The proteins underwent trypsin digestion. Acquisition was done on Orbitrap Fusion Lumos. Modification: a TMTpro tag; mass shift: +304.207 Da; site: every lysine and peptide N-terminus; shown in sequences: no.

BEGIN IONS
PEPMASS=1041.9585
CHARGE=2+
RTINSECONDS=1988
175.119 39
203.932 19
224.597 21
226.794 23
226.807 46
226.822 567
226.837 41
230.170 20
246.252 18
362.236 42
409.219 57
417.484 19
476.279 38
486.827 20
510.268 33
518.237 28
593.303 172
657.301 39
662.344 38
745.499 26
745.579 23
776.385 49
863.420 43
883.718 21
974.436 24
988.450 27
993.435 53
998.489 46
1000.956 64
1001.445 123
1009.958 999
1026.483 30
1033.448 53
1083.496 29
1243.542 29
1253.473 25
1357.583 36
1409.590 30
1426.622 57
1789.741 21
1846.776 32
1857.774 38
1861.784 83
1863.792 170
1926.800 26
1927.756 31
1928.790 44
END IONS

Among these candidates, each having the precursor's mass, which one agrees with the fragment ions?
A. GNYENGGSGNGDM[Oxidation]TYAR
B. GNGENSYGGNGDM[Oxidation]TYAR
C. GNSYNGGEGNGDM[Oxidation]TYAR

Option B.

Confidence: confident, 99%
Matched peaks:
175.119 → y(1) +R
409.219 → y(3) +YA
510.268 → y(4) +T
657.301 → y(5) +M[Oxidation]
362.236 → b(1) +G
476.279 → b(2) +N
662.344 → b(4) +GE
776.385 → b(5) +N
863.420 → b(6) +S
1026.483 → b(7) +Y
1083.496 → b(8) +G
1426.622 → b(12)
593.303 → y(5)-CH4SO
993.435 → y(10)-CH4SO
1243.542 → y(12)-CH4SO
1357.583 → y(13)-CH4SO
1409.590 → b(12)-NH3
998.489 → a(7)
1009.958 → precursor-CH4SO(2+)
1033.448 → precursor-NH3(2+)